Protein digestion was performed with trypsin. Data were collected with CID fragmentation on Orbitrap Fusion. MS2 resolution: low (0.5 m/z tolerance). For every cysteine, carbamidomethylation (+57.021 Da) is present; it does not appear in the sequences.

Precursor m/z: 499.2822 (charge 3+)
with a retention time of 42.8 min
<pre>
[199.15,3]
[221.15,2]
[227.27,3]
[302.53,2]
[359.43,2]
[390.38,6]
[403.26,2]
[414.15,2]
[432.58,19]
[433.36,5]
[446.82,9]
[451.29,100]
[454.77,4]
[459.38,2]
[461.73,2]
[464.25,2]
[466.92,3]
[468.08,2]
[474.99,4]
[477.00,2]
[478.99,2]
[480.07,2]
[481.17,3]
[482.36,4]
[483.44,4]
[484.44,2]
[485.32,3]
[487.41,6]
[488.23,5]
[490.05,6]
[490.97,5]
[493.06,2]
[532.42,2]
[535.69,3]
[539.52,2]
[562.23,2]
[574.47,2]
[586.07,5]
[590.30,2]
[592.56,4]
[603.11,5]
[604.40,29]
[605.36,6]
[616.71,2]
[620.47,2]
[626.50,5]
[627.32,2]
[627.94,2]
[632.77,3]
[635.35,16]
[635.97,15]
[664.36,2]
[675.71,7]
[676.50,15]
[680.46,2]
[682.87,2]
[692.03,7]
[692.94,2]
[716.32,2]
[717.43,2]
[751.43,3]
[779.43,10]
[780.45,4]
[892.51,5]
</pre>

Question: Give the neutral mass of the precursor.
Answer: 1494.825 Da. Working: subtract the proton mass 1.00728 from the m/z, then multiply by 3.

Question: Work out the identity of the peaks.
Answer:
ion	m/z
y4	432.58
y6 +TA	604.40
y12++	635.35
y13++ +L	692.03
b2 +IL	227.27
b7	779.43
b7++	390.38
b8 +I	892.51
b8++	446.82
y5-H2O	485.32
a2	199.15
y6 isotope	605.36
b7 isotope	780.45

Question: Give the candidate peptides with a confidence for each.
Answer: ILNHGEDITATLAK
ID confidence: firm

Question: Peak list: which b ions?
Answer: b2, b7 and b8.